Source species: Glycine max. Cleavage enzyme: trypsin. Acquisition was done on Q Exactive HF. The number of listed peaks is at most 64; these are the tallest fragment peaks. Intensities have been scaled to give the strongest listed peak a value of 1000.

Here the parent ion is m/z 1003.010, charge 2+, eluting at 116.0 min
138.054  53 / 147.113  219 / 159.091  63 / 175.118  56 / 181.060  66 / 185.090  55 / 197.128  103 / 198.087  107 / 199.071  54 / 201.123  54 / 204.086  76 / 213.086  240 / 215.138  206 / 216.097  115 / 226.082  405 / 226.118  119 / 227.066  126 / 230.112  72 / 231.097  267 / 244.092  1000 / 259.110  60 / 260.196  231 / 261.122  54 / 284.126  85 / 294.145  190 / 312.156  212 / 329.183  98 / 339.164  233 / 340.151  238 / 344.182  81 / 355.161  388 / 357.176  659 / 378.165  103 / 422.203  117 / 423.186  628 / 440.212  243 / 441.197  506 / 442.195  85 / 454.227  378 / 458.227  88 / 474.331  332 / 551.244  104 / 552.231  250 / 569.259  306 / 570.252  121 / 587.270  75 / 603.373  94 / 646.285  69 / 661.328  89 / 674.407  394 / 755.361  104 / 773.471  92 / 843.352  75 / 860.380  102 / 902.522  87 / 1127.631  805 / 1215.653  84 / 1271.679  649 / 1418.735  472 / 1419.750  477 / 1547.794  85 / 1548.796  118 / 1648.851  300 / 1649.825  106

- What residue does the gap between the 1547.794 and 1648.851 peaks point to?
  The spacing comes out at 101.057. That corresponds to threonine (T), residue mass 101.048.

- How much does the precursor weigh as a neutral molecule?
  Result 2004.005 Da; calc: (m/z − 1.00728) × 2.

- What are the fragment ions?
  y1: 147.113
y2: 260.196
y4: 474.331
y5: 603.373
y6: 674.407
y7: 773.471
y8: 902.522
y10: 1127.631
y12: 1271.679
y13: 1418.735
y14: 1547.794
y15: 1648.851
b2: 244.092
b3: 357.176
b4: 458.227
b5: 587.270
b2-H2O: 226.082
b2-NH3: 227.066
b3-H2O: 339.164
b3-NH3: 340.151
b4-H2O: 440.212
b4-NH3: 441.197
b5-H2O: 569.259
b8-H2O: 860.380
a2: 216.097
a3: 329.183
int SP: 185.090
int IT-H2O: 197.128
int TE-H2O: 213.086
int IT: 215.138
int PQ: 226.118
int TE: 231.097
int ITE: 344.182
int PQE: 355.161
int TEF: 378.165
int SPQE: 442.195
int PQEV: 454.227
y13 isotope: 1419.750
y14 isotope: 1548.796

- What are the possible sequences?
  1. QDITEFGSPQEVAETLIK | very high, 99%